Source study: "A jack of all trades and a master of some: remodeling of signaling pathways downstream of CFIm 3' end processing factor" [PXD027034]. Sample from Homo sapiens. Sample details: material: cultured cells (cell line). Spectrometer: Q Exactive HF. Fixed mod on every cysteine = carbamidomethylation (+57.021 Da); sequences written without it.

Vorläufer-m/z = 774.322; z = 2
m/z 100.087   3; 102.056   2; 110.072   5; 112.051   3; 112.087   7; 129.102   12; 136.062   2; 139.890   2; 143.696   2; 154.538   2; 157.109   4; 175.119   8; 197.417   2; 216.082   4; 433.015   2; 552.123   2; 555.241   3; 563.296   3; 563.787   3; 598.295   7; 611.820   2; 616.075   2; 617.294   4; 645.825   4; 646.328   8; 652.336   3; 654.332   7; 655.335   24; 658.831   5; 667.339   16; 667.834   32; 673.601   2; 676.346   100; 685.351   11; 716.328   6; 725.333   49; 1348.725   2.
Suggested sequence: no confident match
Neutral mass: 1546.629 Da